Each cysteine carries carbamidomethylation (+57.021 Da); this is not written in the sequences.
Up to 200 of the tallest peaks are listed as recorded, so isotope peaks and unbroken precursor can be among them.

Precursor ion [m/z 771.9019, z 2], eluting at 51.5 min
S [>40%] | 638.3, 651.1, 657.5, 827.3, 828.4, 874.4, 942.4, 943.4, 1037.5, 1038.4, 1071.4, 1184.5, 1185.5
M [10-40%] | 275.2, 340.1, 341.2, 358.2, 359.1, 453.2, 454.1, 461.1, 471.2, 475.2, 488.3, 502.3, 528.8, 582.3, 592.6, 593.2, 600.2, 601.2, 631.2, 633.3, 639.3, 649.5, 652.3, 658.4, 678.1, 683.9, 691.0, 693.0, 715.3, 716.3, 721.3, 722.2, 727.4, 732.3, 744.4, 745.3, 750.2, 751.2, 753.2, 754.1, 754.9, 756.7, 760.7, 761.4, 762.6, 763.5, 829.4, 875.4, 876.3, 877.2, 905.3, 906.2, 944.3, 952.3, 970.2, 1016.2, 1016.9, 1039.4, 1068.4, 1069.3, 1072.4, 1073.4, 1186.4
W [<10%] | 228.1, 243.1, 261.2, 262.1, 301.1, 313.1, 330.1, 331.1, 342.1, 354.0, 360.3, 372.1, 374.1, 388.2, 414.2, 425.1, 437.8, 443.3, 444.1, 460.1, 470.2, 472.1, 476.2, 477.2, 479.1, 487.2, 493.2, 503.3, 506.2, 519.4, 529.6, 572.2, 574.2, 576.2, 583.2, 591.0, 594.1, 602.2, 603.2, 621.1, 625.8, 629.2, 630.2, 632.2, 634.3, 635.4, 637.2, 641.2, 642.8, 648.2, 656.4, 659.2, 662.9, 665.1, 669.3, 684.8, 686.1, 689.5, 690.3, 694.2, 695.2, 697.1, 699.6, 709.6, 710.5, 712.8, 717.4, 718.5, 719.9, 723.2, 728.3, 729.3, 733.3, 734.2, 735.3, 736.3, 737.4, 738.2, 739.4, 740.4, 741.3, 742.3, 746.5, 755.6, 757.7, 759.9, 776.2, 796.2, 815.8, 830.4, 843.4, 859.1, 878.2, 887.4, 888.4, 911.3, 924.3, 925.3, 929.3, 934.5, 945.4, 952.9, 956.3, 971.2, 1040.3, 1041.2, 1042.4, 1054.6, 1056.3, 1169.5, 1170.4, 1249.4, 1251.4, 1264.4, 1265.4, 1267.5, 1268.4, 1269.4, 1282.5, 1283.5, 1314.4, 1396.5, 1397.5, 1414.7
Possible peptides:
  TGSIFYVHYTLGGK [99%]
Intensity explained: 25%
Bonds covered: 11 of 13
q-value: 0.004
Residues the ladder does not order: V7-H8
Peak labels:
mz,ion
261.2,y(3) +GGK
374.1,y(4) +L
475.2,y(5) +T
638.3,y(6) +Y
874.4,y(8) +VH
1037.5,y(9) +Y
1184.5,y(10) +F
649.5,y(11)^2 +I
693.0,y(12)^2 +S
721.3,y(13)^2 +G
506.2,b(5)
669.3,b(6) +Y
905.3,b(8) +VH
1068.4,b(9) +Y
1169.5,b(10) +T
1282.5,b(11) +L
1396.5,b(13) +GG
243.1,y(3)-H2O
228.1,b(3)-H2O
488.3,b(5)-H2O
750.2,b(7)-H2O
887.4,b(8)-H2O
331.1,a(4)
641.2,a(6)
762.6,precursor-H2O^2
476.2,y(5) isotope
639.3,y(6) isotope
751.2,b(7)-H2O isotope
875.4,y(8) isotope
1038.4,y(9) isotope
1170.4,b(10) isotope
1185.5,y(10) isotope
1397.5,b(13) isotope

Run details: Peptides were generated by digestion with trypsin. Fragmented using CID. The fragment scans are low resolution (about ±0.5 m/z).